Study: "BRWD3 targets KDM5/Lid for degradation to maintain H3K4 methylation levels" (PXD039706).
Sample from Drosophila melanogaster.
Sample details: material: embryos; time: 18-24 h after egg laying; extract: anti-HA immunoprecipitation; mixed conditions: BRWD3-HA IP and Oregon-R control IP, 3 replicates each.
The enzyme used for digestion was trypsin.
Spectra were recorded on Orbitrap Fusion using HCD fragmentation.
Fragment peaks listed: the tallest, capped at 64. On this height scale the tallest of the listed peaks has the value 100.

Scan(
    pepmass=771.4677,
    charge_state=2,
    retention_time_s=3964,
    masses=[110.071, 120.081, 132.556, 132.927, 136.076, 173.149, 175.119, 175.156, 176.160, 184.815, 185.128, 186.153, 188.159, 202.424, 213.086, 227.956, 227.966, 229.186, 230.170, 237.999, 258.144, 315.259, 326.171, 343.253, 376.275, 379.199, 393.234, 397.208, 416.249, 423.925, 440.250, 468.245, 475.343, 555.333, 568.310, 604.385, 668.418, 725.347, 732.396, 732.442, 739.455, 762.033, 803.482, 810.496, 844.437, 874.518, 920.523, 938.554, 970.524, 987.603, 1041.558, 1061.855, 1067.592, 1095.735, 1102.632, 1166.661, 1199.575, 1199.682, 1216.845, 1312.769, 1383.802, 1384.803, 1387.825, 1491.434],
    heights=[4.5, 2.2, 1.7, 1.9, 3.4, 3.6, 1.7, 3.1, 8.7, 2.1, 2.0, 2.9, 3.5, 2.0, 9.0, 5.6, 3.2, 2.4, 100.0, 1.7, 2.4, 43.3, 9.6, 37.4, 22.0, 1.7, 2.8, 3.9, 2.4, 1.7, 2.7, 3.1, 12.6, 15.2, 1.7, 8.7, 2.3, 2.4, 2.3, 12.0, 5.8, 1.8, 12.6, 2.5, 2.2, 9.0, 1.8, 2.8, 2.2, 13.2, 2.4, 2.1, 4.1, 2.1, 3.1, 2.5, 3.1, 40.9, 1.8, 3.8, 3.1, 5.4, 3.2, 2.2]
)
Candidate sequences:
  [TMT6plex]-IPDLAAQEVK[TMT6plex] (prob. 99%)
PTMs: a TMT 6/10/11-plex tag on the N-terminus and a TMT 6/10/11-plex tag on K10
Elemental formula: C64[13C]8H122N14[15N]2O20
Precursor error: -1.4 ppm
Matched intensity: 77%
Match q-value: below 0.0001
Taxon: Drosophila melanogaster
Observed mass: 1540.921 Da
Peak identities: {"y1+": 376.275, "y2+": 475.343, "y3+": 604.385, "y4+": 732.442, "y5+": 803.482, "y6+": 874.518, "y7+": 987.603, "y8+": 1102.632, "y9+": 1199.682, "b1+": 343.253, "b3+": 555.333, "b4+": 668.418, "b5+": 739.455, "b6+": 810.496, "b7+": 938.554, "b8+": 1067.592, "b9+": 1166.661, "a1+": 315.259, "LA internal": 185.128, "PD internal": 213.086, "PDL internal": 326.171, "PDLA internal": 397.208, "PDLAA internal": 468.245, "whole tag": 230.170}